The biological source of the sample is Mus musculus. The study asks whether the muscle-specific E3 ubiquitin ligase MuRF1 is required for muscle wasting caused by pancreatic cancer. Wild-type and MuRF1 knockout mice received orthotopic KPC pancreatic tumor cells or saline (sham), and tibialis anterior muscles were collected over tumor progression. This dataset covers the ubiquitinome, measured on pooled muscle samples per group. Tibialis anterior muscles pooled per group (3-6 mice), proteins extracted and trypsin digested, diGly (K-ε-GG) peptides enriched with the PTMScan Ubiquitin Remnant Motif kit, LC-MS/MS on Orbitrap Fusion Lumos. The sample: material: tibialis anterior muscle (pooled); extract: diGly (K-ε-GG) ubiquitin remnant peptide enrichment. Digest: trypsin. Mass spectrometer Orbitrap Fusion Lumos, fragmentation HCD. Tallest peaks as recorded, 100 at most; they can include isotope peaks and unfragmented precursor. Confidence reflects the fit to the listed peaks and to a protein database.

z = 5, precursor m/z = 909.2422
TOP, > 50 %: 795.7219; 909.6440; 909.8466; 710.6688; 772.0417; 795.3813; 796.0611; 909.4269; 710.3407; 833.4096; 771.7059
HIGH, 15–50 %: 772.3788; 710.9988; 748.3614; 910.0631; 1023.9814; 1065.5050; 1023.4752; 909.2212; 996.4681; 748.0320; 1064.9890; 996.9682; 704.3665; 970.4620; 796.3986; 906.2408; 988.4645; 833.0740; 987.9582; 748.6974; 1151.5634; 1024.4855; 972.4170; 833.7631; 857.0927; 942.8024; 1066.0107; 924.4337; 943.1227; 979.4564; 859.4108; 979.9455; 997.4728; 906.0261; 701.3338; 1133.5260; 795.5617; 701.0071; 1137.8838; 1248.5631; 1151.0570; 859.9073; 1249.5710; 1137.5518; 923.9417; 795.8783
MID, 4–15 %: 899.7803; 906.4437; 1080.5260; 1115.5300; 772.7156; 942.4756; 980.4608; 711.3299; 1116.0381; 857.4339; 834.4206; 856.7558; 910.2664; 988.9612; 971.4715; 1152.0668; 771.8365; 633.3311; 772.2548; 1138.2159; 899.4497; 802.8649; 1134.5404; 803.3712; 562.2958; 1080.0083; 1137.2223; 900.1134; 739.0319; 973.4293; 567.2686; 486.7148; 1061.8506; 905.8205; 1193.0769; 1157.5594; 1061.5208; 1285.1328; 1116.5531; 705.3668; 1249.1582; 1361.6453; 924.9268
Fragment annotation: 562.2958: y5 | 633.3311: y6 | 704.3665: y7 | 833.4096: y8 | 970.4620: y9 | 1133.5260: y10 | 567.2686: y10++ | 1248.5631: y11 | 1361.6453: y12 | 802.8649: y14++ | 859.4108: y15++ | 923.9417: y16++ | 987.9582: y17++ | 1023.4752: y18++ | 1080.0083: y19++ | 1115.5300: y20++ | 1151.0570: y21++ | 972.4170: b8 | 486.7148: b8++ | 996.4681: b17++ | 1064.9890: b18++ | 710.3407: b18+++ | 748.0320: b19+++ | 771.7059: b20+++ | 795.3813: b21+++ | 833.0740: b22+++ | 856.7558: b23+++ | 899.4497: b24+++ | 942.4756: b25+++ | 1137.2223: b30+++ | 979.4564: y17-NH3++ | 905.8205: parent-NH3^5 | 705.3668: y7 isotope | 710.6688: b18+++ isotope | 710.9988: b18+++ 2nd isotope | 711.3299: b18+++ 3rd isotope | 748.3614: b19+++ isotope | 748.6974: b19+++ 2nd isotope | 772.0417: b20+++ isotope | 772.3788: b20+++ 2nd isotope | 772.7156: b20+++ 3rd isotope | 795.7219: b21+++ isotope | 796.0611: b21+++ 2nd isotope | 796.3986: b21+++ 3rd isotope | 803.3712: y14++ isotope | 834.4206: y8 isotope | 857.0927: b23+++ isotope | 857.4339: b23+++ 2nd isotope | 859.9073: y15++ isotope | 899.7803: b24+++ isotope | 900.1134: b24+++ 2nd isotope | 906.0261: parent-NH3^5 isotope | 942.8024: b25+++ isotope | 971.4715: y9 isotope | 988.4645: y17++ isotope | 988.9612: y17++ 2nd isotope | 996.9682: b17++ isotope | 997.4728: b17++ 2nd isotope | 1023.9814: y18++ isotope | 1024.4855: y18++ 2nd isotope | 1116.0381: y20++ isotope | 1137.5518: b30+++ isotope | 1137.8838: b30+++ 2nd isotope | 1138.2159: b30+++ 3rd isotope | 1151.5634: y21++ isotope | 1152.0668: y21++ 2nd isotope | 1249.5710: y11 isotope
Peptide call: RHEAFESDLAAHQDRVEHIAALAQELNELDYHEAASVNSR (0.99)
Modifications: none | Chemical formula: C193H297N61O67 | Theoretical neutral mass: 4541.1708 Da | Explained intensity: 70% | Bond coverage: 19 of 39 | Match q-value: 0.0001 | Source protein: Alpha-actinin-3 (Actn3, O88990) | Position in protein: 449-488 | Residues the ladder does not order: R1-D8, L9-E17, N27-E28, S36-R40